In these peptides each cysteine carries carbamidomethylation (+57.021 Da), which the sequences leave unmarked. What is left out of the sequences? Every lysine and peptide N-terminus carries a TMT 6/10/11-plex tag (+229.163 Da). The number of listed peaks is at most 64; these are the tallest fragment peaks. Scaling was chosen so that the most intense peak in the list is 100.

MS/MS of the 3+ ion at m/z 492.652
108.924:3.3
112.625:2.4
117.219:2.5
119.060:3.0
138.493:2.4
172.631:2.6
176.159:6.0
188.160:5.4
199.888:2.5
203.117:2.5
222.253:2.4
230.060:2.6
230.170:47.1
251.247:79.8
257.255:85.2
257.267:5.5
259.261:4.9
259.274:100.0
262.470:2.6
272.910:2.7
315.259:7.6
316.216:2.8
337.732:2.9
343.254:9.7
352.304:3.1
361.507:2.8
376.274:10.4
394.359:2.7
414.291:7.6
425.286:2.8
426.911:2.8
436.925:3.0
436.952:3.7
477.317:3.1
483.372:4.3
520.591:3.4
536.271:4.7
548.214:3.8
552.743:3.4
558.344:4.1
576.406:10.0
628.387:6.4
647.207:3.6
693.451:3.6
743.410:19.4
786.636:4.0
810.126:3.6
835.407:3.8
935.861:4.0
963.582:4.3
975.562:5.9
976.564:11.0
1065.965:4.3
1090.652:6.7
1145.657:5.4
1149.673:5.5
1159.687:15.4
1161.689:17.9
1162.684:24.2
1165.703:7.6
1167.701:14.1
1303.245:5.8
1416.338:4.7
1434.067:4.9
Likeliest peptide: IAVDDKK - 0.90
Calculated monoisotopic mass: 1474.9328 Da
Matched intensity: 18%
Bonds covered: 6 of 6
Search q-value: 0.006
Protein: Trifunctional enzyme subunit alpha, mitochondrial (MGAL_10B033388, A0A8B6CMG1)
Taxon: Mytilus galloprovincialis
Annotation: 230.170: whole tag | 743.410: b5 | 376.274: y1 | 343.254: b1 | 315.259: a1 | 414.291: b2 | 628.387: b4 | 963.582: y4 | 558.344: y6-H2O++

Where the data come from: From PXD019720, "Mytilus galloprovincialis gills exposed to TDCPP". Material from Mytilus galloprovincialis was analysed. Sample details: run type: fraction series; material: gills; mixed conditions: control, solvent control (acetone) and TDCPP 10 µg/L at 7 and 28 days; extract: high pH reversed-phase peptide fraction; fraction: fraction 5. Protease: trypsin. The data come from LTQ Orbitrap Elite.